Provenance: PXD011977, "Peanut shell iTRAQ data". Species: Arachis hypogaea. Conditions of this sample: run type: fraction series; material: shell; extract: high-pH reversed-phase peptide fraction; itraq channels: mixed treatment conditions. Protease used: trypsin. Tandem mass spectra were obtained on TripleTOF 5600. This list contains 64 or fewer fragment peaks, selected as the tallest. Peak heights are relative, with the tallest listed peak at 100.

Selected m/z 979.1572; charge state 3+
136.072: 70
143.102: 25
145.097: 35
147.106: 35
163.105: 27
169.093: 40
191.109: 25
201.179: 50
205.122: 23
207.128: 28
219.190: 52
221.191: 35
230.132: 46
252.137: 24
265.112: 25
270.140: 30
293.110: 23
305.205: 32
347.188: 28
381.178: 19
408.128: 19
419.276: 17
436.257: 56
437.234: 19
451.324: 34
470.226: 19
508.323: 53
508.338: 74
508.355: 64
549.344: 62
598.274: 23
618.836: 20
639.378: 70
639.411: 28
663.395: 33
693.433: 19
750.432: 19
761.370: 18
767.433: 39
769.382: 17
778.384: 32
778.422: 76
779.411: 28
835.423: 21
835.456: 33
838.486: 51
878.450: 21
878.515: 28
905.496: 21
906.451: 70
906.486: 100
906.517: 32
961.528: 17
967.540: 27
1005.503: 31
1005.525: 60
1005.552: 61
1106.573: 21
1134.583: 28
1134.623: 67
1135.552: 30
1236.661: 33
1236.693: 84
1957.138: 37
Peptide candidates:
* [+304.2054]-MLNDGAVEYEDGTPATEAQMGK[+304.2054] - 0.99
PTMs: an iTRAQ 8-plex tag on the N-terminus and an iTRAQ 8-plex tag on K22 | Formula: C110[13C]14H199N31[15N]2O44S2 | Calculated mass: 2934.4200 Da | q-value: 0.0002
Annotated peaks: 778.422 = b4 | 508.338 = y2 | 906.451 = b6 | 639.378 = y3 | 549.344 = b2 | 1005.525 = b7 | 436.257 = b1 | 838.486 = y5 | 767.433 = y4 | 451.324 = y1 | 663.395 = b3 | 1236.661 = y9 | 1134.583 = b8 | 967.540 = y6 | 835.423 = b5 | 618.836 = y9²⁺ | 470.226 = PATEA internal | 761.370 = b4-NH3